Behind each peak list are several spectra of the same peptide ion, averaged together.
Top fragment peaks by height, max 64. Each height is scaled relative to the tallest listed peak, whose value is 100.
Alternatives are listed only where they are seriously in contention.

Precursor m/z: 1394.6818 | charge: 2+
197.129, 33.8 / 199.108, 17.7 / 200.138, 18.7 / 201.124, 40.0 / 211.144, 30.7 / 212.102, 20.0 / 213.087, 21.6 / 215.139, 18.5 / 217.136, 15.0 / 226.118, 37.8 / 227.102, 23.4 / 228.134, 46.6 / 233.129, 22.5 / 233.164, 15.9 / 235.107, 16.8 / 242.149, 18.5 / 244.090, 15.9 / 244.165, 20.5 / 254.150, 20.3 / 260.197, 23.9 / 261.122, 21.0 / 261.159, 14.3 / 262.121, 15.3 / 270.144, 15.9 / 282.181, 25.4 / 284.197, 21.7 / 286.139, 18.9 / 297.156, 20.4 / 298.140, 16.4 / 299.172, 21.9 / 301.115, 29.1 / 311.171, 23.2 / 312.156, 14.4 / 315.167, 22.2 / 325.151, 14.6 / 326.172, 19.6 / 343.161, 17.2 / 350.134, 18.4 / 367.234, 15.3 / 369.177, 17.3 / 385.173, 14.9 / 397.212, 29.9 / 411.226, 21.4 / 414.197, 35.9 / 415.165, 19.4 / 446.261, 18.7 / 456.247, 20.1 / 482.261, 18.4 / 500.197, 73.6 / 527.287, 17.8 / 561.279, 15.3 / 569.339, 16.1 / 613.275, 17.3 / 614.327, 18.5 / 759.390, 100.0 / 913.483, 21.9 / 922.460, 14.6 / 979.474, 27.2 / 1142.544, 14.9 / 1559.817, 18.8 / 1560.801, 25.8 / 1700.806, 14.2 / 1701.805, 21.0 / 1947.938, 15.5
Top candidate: LNADLN[+0.9840]SIFVAIESSAYGYPSEADIK [90%]
Mods: deamidation on N6
Chemical formula: C125H190N28O44
Calculated mass: 2787.3491 Da
Share of listed intensity explained: 36%
Order not fixed by the main ion series: L1-N2, N6-V10, A11-A16, P20-E22, A23-D24, I25-K26
Annotated peaks:
260.197 → y2+
446.261 → y4+
759.390 → y7+
922.460 → y8+
979.474 → y9+
1142.544 → y10+
1700.806 → y16+
228.134 → b2+
299.172 → b3+
414.197 → b4+
527.287 → b5+
200.138 → a2+
284.197 → internal-VAI
301.115 → internal-NAD
385.173 → internal-PSEA
500.197 → internal-PSEAD
613.275 → internal-PSEADI
1701.805 → y16+ isotope

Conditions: The sample was sourced from Escherichia coli. MS/MS fragmentation: HCD.